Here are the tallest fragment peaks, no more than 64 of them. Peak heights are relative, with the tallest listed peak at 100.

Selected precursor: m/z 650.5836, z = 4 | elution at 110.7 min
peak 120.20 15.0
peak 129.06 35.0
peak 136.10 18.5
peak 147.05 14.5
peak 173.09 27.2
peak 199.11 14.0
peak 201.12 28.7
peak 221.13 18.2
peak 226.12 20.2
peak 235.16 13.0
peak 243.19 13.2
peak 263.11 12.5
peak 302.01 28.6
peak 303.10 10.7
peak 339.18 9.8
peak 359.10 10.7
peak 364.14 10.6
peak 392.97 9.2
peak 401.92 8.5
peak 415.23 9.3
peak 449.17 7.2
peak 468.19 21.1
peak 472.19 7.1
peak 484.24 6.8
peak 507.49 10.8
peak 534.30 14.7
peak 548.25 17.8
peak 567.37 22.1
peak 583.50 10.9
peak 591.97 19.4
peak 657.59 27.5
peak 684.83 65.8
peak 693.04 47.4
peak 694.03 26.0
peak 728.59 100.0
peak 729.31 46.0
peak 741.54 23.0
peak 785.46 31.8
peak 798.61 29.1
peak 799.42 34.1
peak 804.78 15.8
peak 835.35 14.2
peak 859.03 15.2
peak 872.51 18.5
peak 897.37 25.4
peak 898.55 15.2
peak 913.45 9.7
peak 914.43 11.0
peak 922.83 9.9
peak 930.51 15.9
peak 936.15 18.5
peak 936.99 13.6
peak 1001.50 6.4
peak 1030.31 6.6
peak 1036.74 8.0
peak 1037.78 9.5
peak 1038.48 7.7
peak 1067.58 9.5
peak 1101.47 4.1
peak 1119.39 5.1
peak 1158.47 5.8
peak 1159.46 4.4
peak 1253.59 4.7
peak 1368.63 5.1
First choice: GMPQIEVTFDIDADGILHVSAKDK
Reliability: confident
PTMs: none
Elemental formula: C114H183N29O38S
Monoisotopic mass: 2598.3000 Da
Mass error: +2.1 ppm
Intensity explained: 33%
Bond coverage: 13 of 23
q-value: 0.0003
Observed mass: 2598.305 Da
Residues the ladder does not order: G1-M2, P3-Q4, I5-V7, F9-D10, G15-I16, H18-V19, S20-D23
What each peak is:
ion	m/z
immonium F	120.20
y1-H2O	129.06
y1	147.05
y7^2+	392.97
y8^2+	449.17
y10^2+	534.30
y5	548.25
y11^2+	591.97
y13^2+	684.83
y20^3+	729.31
y14^2+	741.54
y22^3+	804.78
y16^2+	872.51
y8	897.37
y8 13C	898.55
y17^2+	922.83
y10	1067.58
b10-NH3	1101.47
y12	1253.59
y13	1368.63

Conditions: The proteins were cleaved with trypsin. Fragmentation: HCD; instrument: Orbitrap Fusion. Fragment tolerance: 0.5 m/z.